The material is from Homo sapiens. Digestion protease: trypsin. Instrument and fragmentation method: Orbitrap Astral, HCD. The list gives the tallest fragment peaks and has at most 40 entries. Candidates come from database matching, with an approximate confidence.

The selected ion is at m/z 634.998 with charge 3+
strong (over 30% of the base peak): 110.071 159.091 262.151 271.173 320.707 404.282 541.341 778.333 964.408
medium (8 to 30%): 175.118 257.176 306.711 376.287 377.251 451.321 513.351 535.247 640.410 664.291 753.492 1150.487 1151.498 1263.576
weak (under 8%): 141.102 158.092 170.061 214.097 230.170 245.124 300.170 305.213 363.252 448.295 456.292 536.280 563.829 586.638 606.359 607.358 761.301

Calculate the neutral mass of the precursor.
Neutral mass: 1901.972 Da; formula: (m/z − 1.00728) × 3.

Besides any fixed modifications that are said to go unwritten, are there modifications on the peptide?
Yes. Mods: a TMTpro tag on the N-terminus.

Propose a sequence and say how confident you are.
(tmtpro)-VHVLWWNESADSR - confident

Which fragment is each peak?
| m/z | ion |
|---|---|
| 110.071 | imm. H |
| 158.092 | y1-NH3 |
| 159.091 | imm. W |
| 175.118 | y1 |
| 245.124 | y2-NH3 |
| 262.151 | y2 |
| 271.173 | b2 2+ |
| 300.170 | internal LW |
| 305.213 | intact tag |
| 320.707 | b3 2+ |
| 376.287 | a1 |
| 377.251 | b4 2+ |
| 404.282 | b1 |
| 513.351 | a2 |
| 535.247 | y5 |
| 541.341 | b2 |
| 640.410 | b3 |
| 664.291 | y6 |
| 753.492 | b4 |
| 761.301 | y7-NH3 |
| 778.333 | y7 |
| 964.408 | y8 |
| 1150.487 | y9 |
| 1151.498 | y9 iso1 |
| 1263.576 | y10 |

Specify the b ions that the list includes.
b1, b2, b3 and b4.

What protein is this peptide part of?
Protein NipSnap homolog 3A (NIPSNAP3A, Q9UFN0), residues 194 to 206; number of other genes with the same peptide: 1.

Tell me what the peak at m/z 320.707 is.
m/z 320.707 is assigned as b3 2+, that is, the first 3 residues (VHV), charge 2+.